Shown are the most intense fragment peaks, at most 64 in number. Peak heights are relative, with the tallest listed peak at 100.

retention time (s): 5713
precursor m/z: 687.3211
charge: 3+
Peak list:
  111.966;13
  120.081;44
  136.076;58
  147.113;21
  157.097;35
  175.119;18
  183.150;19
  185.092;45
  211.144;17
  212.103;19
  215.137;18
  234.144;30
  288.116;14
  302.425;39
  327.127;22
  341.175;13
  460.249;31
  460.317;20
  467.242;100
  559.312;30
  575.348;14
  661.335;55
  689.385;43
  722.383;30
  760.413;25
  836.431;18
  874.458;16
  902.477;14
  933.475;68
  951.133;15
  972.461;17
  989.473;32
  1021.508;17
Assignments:
  147.113 y1
  234.144 y2
  460.317 y4
  575.348 y5
  689.385 y6
  760.413 y7
  874.458 y8
  989.473 y9
  288.116 b3
  972.461 y9-NH3
  327.127 b4-H2O
  120.081 F immonium
  136.076 Y immonium
Peptide call: ADTGISSEFYDNANDLLSK
Confidence in the match: confident
Mods: none
Formula: C88H134N22O35
Monoisotopic mass: 2058.9382 Da
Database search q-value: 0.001
Source protein: Complement component C8 alpha chain (C8A, P07357)
Organism: Homo sapiens
Observed mass: 2058.941 Da

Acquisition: Origin (species): Homo sapiens. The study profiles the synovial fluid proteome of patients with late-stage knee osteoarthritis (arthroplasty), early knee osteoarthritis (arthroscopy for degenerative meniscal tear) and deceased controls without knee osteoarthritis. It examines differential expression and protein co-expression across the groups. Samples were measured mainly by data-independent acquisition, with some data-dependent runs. Sample details: material: synovial fluid; clinical group: knee osteoarthritis. Digestion enzyme: trypsin. The peptide ions were fragmented by HCD; the mass spectrometer was Q Exactive HF-X.